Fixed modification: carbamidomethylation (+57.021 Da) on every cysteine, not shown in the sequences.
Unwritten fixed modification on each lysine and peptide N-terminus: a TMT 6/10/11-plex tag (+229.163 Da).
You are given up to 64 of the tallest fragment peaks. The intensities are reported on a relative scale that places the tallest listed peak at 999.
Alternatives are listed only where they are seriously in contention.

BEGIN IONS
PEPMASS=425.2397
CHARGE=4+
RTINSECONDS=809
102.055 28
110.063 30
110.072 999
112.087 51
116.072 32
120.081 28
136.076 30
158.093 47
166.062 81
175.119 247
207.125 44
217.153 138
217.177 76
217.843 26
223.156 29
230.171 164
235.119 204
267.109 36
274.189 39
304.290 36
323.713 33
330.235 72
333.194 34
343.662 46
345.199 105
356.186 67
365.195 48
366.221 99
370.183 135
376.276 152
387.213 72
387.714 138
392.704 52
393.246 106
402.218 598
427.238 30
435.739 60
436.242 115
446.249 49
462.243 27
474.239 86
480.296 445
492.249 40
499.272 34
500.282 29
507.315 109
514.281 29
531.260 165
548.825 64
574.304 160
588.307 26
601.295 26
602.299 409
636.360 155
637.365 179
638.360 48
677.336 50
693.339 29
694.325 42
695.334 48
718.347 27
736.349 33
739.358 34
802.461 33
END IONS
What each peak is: y1 +R = 175.119, y3++ +NK = 323.713, y6++ +LAE = 480.296, y7++ +H = 548.825, y7+++ = 366.221, b1 +D = 345.199, b2 +E = 474.239, b3 +G = 531.260, b4 +A = 602.299, b5 +H = 739.358, b5++ = 370.183, b7++ +LA = 462.243, y1-NH3 = 158.093, a2 = 446.249, a4 = 574.304, Imm-E = 102.055, Imm-H = 110.072, Imm-R-NH3 = 112.087, whole tag = 230.171
Match: DEGAHLAENKR
Confidence: very high
Error: +2.0 ppm
Matched intensity: 50%
Cleavages seen: 8 of 10
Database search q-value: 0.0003
Protein: Tetratricopeptide repeat domain 33 (Ttc33, A0ABK0LRU6)
Location: 162-172
Organism: Rattus norvegicus
Order not shown by the fragments: L6-A7, N9-K10

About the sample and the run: The biological source of the sample is Rattus norvegicus. Conditions of this sample: material: adenohypophysis; multiplexed conditions: negative control and GnRH (gonadorelin) treated. Proteolytic enzyme: trypsin. Instrument used: Q Exactive HF. Fragmentation used: HCD.